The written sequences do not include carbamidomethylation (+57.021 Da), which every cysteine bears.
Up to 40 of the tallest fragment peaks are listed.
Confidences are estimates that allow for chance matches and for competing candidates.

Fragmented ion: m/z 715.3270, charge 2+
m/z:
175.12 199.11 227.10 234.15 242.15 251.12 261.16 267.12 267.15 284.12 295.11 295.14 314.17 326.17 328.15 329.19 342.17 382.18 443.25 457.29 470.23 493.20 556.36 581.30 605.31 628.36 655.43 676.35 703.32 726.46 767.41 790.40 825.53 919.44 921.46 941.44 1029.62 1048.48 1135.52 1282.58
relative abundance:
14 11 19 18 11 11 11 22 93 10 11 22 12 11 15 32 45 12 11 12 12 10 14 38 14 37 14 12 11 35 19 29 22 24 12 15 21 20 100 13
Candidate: FFSEENAEEISK
Chance of being right: 0.99
PTMs: none
Elemental formula: C63H92N14O24
Monoisotopic mass: 1428.6409 Da
Mass error: -1.0 ppm
Explained intensity: 42%
Protein: Mce/MlaD domain-containing protein (aq_1533, O67491)
Protein's organism: Aquifex aeolicus
Residues whose order the peaks leave open: E8-I10, S11-K12
Fragment matches:
- y2, 234.15
- a2, 267.15
- b2, 295.14
- b3, 382.18
- internal FSEE, 493.20
- y5, 605.31
- y6, 676.35
- y7, 790.40
- y8, 919.44
- y9, 1048.48
- y10, 1135.52
- y11, 1282.58
Further peaks fit a co-eluting peptide: GDPEGFVAVVKPGR, 2+, precursor 714.38. Ions: y1 175.12, y3 329.19, y4 457.29, y5 556.36, y6 655.43, y8 825.53, y10 1029.62

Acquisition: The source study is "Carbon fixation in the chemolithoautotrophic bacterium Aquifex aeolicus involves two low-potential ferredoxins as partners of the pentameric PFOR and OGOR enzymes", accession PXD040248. The sample comes from Aquifex aeolicus. The sample: strain: VF5; material: cells; medium: SME mineral medium with thiosulfate under H2/CO2; time: late exponential phase; extract: total protein extract (5% SDS), S-Trap digestion. enzyme=trypsin. Fragment spectra were generated by HCD and measured on Q Exactive.